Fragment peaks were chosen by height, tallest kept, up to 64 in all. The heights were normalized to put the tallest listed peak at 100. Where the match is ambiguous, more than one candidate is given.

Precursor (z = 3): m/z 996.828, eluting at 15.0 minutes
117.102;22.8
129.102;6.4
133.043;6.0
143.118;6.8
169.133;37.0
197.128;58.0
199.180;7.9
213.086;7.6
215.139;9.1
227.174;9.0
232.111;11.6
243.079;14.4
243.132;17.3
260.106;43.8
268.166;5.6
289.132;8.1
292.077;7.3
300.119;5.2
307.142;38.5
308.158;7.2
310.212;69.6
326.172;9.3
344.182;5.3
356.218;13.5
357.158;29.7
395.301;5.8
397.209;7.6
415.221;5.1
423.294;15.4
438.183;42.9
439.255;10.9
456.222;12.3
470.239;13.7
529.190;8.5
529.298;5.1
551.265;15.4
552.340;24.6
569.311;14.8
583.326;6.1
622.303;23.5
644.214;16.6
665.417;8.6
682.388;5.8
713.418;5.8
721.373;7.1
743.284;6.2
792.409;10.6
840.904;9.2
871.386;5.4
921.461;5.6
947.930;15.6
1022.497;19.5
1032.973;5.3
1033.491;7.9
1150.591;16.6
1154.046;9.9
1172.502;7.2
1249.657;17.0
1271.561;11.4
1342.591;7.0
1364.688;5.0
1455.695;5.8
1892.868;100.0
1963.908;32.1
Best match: VC(cam)PVLIELTAPDSNDDVKTEAVAIMC(cam)K (confidence 0.99)
Elemental formula: C127H214N32O44S3
Calculated monoisotopic mass: 2987.4654 Da
Bonds covered: 19 of 26
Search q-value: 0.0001
Observed mass: 2987.462 Da
Fragment matches: 307.142 y2+ +C(cam)K; 438.183 y3+ +M; 551.265 y4+ +I; 622.303 y5+ +A; 721.373 y6+ +V; 792.409 y7+ +A; 1022.497 y9+ +TE; 1150.591 y10+ +K; 1249.657 y11+ +V; 1364.688 y12+ +D; 840.904 y15++ +SND; 1892.868 y17+ +PD; 1963.908 y18+ +A; 1032.973 y19++ +T; 1154.046 y21++ +EL; 260.106 b2+ +VC(cam); 357.158 b3+ +P; 456.222 b4+ +V; 569.311 b5+ +L; 682.388 b6+ +I; 129.102 y1-H2O+; 289.132 y2-H2O+; 232.111 a2+; 169.133 int. PV-CO; 197.128 int. PV; 199.180 int. LI-CO; 213.086 int. PD; 215.139 int. LT; 227.174 int. LI; 243.132 int. IE; 292.077 int. MC(cam); 300.119 int. PDS; 310.212 int. PVL; 326.172 int. ELT-H2O; 344.182 int. ELT; 356.218 int. LIE; 415.221 int. ELTA; 423.294 int. PVLI; 470.239 int. C(cam)PVL; 529.190 int. PDSND; 552.340 int. PVLIE; 644.214 int. PDSNDD; 665.417 int. PVLIEL; 133.043 imm. C(cam)

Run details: Digestion: trypsin. These spectra were measured on Orbitrap Fusion Lumos.